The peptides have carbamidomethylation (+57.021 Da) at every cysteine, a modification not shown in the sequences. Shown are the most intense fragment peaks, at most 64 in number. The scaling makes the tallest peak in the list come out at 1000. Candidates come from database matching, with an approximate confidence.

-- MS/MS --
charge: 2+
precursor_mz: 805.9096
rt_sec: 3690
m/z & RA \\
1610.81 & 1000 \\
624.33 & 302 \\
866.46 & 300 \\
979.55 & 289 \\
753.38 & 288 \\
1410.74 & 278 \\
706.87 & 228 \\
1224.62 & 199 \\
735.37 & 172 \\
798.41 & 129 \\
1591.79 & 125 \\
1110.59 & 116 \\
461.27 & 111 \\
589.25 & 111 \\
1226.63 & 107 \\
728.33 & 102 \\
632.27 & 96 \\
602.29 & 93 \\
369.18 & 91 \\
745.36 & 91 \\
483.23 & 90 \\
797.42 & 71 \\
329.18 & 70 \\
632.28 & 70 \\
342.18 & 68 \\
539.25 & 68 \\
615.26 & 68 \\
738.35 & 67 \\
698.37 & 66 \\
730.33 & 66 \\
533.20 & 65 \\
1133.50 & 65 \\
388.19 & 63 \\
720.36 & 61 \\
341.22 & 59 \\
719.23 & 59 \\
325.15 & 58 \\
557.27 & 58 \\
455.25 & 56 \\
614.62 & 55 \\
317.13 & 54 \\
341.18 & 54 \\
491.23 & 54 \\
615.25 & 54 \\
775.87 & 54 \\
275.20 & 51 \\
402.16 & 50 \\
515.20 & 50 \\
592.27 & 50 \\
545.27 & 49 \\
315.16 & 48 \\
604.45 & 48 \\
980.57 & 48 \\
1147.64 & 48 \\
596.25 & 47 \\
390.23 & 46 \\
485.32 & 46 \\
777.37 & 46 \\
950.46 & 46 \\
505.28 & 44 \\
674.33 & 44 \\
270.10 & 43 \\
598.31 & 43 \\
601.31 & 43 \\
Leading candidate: AESVNMILEYADKK
Conf.: high
Could also be: none in contention
Theoretical neutral mass: 1609.8022 Da; Share of listed intensity explained: 53%; Cleavages seen: 9 of 13; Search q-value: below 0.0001; Organism: Flavobacterium johnsoniae; Neutral mass: 1609.805 Da; Stretches of unproven order: A1-E2, S3-V4, D12-K14
Assignments: b4-H2O+ (369.18) | y3+ (390.23) | y4+ (461.27) | b6-NH3+ (615.25) | y5+ (624.33) | b6+ (632.27) | b7-NH3+ (728.33) | y6-H2O+ (735.37) | b7+ (745.36) | y6+ (753.38) | y7+ (866.46) | y8+ (979.55) | y9+ (1110.59) | y10+ (1224.62) | y12+ (1410.74) | prec+ (1610.81)

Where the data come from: Derived from Flavobacterium johnsoniae. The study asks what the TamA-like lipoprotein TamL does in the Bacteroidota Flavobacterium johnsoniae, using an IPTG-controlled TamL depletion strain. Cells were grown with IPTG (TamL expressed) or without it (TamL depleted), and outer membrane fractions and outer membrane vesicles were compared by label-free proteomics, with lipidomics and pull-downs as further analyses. Recorded for this sample: medium: CYE medium. enzyme=trypsin. The data come from timsTOF Pro.